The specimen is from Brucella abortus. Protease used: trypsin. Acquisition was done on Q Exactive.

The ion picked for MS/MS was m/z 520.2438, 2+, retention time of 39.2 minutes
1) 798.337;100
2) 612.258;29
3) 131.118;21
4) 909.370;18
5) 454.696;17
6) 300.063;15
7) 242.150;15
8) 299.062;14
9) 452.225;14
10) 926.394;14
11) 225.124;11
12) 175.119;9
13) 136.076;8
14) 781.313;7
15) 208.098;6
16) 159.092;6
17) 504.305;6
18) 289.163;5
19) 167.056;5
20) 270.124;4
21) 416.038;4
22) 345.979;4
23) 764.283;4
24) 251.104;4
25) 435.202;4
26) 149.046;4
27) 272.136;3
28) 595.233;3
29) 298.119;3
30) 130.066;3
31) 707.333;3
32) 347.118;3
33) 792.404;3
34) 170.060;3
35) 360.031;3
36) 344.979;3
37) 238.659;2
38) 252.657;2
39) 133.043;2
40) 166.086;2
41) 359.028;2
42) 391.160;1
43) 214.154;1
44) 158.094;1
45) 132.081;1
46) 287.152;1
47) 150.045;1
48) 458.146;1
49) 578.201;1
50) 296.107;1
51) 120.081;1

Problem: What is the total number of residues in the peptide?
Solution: The peptide is 7 residues long.

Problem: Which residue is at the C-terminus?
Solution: It is arginine (R).

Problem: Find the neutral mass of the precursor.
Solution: In daltons, 1038.473, from (m/z − 1.00728) × 2.

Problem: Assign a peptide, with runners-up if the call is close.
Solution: IQWC[+57.0215]YNR (very high, 99%)

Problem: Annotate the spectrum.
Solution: {"y5+": 798.34, "y4+": 612.26, "y6-NH3+": 909.37, "b2+": 242.15, "y3+": 452.23, "y6+": 926.39, "b2-NH3+": 225.12, "y1+": 175.12, "imm Y": 136.08, "y5-NH3+": 781.31, "imm W": 159.09, "y2+": 289.16, "y3-NH3+": 435.20, "y2-NH3+": 272.14, "y4-NH3+": 595.23, "y4-NH3++": 298.12, "int. WC[+57.0215]": 347.12, "imm C(cam)": 133.04, "y5-NH3++": 391.16, "a2+": 214.15, "y1-NH3+": 158.09}

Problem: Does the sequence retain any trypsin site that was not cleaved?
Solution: No.

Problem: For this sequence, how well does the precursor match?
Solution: The calculated m/z equals 520.2425; accordingly, the error equals +2.4 ppm.

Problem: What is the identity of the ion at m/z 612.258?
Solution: The peak at m/z 612.258 is assigned to y4+, which represents the last 4 residues (CYNR), charge 1+.

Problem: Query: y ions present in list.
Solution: y1, y2, y3, y4, y5 and y6.